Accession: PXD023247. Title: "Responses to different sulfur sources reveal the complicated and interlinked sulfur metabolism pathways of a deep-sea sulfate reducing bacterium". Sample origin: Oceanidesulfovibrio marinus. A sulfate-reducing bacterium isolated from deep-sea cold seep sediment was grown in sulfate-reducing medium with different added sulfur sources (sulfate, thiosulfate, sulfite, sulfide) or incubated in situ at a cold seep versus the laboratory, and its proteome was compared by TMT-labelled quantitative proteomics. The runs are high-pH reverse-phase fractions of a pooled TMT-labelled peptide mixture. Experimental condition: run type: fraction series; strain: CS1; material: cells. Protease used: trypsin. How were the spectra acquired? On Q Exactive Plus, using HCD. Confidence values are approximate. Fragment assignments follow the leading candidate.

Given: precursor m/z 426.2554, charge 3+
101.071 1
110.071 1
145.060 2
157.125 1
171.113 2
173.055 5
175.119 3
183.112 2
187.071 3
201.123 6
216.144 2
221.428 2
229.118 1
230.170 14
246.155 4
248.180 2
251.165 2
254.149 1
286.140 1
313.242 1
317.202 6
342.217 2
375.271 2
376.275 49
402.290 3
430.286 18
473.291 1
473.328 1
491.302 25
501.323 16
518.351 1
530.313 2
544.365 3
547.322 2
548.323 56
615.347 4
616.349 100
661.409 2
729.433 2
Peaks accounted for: 376.275 (y1); 491.302 (y2); 246.155 (y2++); 548.323 (y3); 661.409 (y4); 317.202 (b1); 430.286 (b2); 501.323 (b3); 616.349 (b4); 729.433 (b5); 473.291 (y2-H2O); 530.313 (y3-H2O); 402.290 (a2); 473.328 (a3); 145.060 (int. GD-CO); 171.113 (int. LG); 173.055 (int. GD); 187.071 (int. AD); 201.123 (int. DL-CO); 229.118 (int. DL); 286.140 (int. DLG); 230.170 (intact tag)
Top candidate: (tmt)-SIADLGDK(tmt)
Probability correct: 99%
Modifications: a TMT 6/10/11-plex tag on the N-terminus and a TMT 6/10/11-plex tag on K8 | Elemental formula: C50[13C]8H99N11[15N]2O18 | Precursor error: +0.3 ppm | Intensity explained: 91% | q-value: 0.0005 | Protein: Chaperone protein DnaK (dnaK, A0A6P1ZEN0) | Position in protein: 543-550 | Residues whose order the peaks leave open: none